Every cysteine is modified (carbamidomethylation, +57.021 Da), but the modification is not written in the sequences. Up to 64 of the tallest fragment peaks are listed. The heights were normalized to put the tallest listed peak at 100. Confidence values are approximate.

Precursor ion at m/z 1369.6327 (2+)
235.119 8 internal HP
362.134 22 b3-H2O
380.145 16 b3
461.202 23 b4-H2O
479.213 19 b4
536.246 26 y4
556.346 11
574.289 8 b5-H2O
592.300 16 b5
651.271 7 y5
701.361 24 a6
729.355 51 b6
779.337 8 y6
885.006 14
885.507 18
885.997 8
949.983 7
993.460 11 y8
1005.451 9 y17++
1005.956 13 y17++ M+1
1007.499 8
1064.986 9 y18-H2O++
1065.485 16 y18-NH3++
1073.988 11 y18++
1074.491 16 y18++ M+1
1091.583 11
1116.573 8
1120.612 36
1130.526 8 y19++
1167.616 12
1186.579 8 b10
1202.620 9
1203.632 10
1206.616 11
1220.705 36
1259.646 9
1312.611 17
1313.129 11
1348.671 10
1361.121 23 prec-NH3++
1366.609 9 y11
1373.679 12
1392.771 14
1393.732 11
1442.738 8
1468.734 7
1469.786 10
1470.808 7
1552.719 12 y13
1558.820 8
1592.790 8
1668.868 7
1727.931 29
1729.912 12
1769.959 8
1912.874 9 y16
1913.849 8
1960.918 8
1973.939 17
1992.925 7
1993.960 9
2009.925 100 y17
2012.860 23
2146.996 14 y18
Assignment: DYTVLHPSCLSVCNVTIQDTMER
Confidence in the match: near certain, 99%
Theoretical neutral mass: 2737.2510 Da
Precursor error: -0.0 ppm
Matched intensity: 52%
Bond coverage: 11 of 22
Source protein: Wings apart-like protein homolog (WAPL, Q7Z5K2)
Residues: 357-379
Species: Homo sapiens
Observed mass: 2737.251 Da
Residues whose order the peaks leave open: D1-T3, S8-L10, S11-V12, C13-V15, T16-I17, T20-R23

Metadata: Sample species: Homo sapiens. Cleaved with trypsin. Peptides were fragmented with HCD.